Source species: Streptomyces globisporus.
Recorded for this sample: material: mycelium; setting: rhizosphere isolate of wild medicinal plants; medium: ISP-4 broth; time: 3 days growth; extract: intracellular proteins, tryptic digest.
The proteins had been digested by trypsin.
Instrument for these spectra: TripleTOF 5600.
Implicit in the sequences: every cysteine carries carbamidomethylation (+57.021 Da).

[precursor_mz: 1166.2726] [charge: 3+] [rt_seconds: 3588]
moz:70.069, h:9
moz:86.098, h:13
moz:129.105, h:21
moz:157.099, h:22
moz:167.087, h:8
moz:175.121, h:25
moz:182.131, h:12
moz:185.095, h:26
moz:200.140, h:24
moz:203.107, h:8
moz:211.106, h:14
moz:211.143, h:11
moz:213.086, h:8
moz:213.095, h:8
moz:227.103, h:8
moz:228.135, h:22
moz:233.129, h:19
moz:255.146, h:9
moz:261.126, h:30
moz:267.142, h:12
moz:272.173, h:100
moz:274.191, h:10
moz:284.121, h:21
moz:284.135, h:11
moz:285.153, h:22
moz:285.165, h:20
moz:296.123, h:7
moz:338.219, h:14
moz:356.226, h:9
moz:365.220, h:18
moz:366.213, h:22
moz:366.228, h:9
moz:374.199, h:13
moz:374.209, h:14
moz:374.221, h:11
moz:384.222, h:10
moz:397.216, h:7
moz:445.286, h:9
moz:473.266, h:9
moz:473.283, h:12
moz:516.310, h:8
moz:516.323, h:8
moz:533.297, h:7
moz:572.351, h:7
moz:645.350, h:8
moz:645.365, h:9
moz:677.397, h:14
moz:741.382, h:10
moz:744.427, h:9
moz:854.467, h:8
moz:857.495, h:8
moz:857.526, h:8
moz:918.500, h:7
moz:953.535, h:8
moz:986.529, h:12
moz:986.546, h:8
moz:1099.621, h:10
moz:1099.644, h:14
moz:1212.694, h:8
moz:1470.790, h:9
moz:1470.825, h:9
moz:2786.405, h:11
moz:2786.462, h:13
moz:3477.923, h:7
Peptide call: [-17.0265]-QVGVPYIVVALNKADM[+15.9949]VDDEEILELVELEVR, probability 90%
Elemental formula: C156H254N36O52S; Monoisotopic mass: 3495.8059 Da; Precursor error: -2.8 ppm; Explained intensity: 15%; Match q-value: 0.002; Protein: Elongation factor Tu (tuf, A0ABN8UYK9); Observed mass: 3495.796 Da
Annotation: 175.121 is y1, 274.191 is y2, 516.310 is y4, 645.350 is y5, 744.427 is y6, 857.495 is y7, 986.546 is y8, 1099.644 is y9, 1212.694 is y10, 1470.790 is y12, 211.106 is b2, 86.098 is imm. L/I
Likely interfering peptide: SPEPDAIPLILTHGWPGSVAEFLDVIGPLSDPR (3+), giving 741.382 is y7, 854.467 is y8, 953.535 is y9, 2786.462 is y26